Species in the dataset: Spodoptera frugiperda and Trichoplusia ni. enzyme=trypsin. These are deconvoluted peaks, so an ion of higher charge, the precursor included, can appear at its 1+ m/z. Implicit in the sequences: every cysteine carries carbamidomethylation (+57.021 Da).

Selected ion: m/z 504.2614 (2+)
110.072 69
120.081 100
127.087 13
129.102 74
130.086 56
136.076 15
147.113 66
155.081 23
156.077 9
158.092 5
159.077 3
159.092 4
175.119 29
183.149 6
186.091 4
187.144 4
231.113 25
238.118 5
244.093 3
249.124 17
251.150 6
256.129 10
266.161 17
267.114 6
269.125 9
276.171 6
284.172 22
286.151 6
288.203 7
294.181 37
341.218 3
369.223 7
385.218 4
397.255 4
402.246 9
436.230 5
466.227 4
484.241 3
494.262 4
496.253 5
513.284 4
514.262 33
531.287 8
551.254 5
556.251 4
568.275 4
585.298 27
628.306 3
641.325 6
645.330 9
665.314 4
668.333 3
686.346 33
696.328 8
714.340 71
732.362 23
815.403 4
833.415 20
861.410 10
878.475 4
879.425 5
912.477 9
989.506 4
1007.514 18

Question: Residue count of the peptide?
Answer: Residues: 8.

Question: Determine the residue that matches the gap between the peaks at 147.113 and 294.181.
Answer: It works out to 147.068, which fits phenylalanine (F) (residue mass 147.068).

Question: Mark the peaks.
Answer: immonium F at 120.08, y1-H2O at 129.10, b6 at 714.34, y1 at 147.11, y1-NH3 at 130.09, y2 at 294.18, b4 at 514.26, a6 at 686.35, b5 at 585.30, a7 at 833.42, precursor at 1007.51, b4-NH3^2+ at 249.12, b7 at 861.41, b2-NH3 at 269.13, b6-H2O at 696.33, y2-H2O at 276.17, b2 at 286.15, b4-H2O at 496.25, internal RID at 385.22, y4 at 494.26, y7 at 878.48, b5-NH3 at 568.28

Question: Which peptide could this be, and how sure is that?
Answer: ERIDAEFK
ID confidence: 0.99
Also possible: none

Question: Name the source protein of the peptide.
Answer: Mitochondrial import inner membrane translocase subunit Tim16 (LOC118277868, A0A2H1WAB1, Spodoptera frugiperda), residues 105 to 112; the same sequence is also encoded elsewhere (other genes: 1).

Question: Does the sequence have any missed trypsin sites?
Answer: Cleavage did not occur after R2; the total is 1.

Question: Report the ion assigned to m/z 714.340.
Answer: m/z 714.340 is identified as b6, representing the first 6 residues (ERIDAE), charge 1+.

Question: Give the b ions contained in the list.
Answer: b2, b4, b5, b6 and b7.